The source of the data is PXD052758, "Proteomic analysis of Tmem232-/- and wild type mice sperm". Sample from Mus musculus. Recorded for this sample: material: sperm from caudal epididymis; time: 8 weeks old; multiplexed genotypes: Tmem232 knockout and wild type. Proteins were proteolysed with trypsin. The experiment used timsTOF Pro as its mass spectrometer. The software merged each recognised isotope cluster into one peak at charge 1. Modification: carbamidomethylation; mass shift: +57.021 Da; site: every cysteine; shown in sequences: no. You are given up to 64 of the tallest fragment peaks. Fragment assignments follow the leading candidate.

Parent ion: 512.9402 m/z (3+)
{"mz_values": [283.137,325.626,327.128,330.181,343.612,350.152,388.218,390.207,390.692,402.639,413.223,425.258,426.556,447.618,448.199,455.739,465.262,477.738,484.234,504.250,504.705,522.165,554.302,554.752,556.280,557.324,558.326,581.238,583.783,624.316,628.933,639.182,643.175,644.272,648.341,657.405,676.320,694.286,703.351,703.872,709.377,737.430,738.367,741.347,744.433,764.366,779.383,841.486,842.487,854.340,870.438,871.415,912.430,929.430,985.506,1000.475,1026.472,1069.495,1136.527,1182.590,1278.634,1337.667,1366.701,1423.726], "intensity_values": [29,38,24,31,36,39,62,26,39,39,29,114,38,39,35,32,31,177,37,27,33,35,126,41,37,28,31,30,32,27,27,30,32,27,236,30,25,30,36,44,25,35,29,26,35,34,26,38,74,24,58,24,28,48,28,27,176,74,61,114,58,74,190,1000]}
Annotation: 425.26 (y3), 554.30 (y4), 413.22 (y6++), 477.74 (y7++), 1069.50 (y8), 1182.59 (y9), 648.34 (y10++), 1366.70 (y11), 1423.73 (y12), 1278.63 (y10-NH3), 703.35 (y12-H2O++)
ID: LGALLDERDEHLR (prob. 99%)
PTMs: none
Chemical formula: C65H109N21O22
Calculated mass: 1535.8056 Da
Protein: Golgin subfamily A member 4 (Golga4, Q91VW5)
Protein positions: 781-793